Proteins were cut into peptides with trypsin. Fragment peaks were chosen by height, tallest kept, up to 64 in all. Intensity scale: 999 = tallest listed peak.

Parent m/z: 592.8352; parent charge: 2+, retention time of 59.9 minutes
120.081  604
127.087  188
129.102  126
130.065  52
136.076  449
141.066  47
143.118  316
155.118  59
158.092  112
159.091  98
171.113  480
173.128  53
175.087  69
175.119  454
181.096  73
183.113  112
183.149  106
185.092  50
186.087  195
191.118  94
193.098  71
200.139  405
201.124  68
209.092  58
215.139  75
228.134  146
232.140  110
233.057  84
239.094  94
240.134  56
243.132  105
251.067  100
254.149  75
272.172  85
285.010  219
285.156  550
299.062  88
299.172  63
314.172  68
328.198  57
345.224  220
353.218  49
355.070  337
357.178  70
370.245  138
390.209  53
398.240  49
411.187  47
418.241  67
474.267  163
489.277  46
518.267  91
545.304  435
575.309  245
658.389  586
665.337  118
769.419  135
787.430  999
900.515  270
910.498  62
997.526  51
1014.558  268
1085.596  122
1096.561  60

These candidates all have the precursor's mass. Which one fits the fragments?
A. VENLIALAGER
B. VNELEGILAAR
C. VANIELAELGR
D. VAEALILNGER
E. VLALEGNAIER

Best fit: C
Matched ions (b and y): 3 for A, 2 for B, 13 for C, 4 for D and 2 for E.

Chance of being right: 99%
Fragment ions: 143.118 -> a2+; 158.092 -> y1-NH3+; 171.113 -> b2+; 175.119 -> y1+; 186.087 -> internal AN; 200.139 -> internal NI-CO; 215.139 -> internal IE-CO; 228.134 -> internal NI; 232.140 -> y2+; 243.132 -> internal IE; 285.156 -> b3+; 299.172 -> internal ANI; 314.172 -> internal ELA; 328.198 -> y3-NH3+; 345.224 -> y3+; 357.178 -> internal NIE; 370.245 -> a4+; 398.240 -> b4+; 474.267 -> y4+; 545.304 -> y5+; 658.389 -> y6+; 769.419 -> y7-H2O+; 787.430 -> y7+; 900.515 -> y8+; 997.526 -> y9-NH3+; 1014.558 -> y9+; 1085.596 -> y10+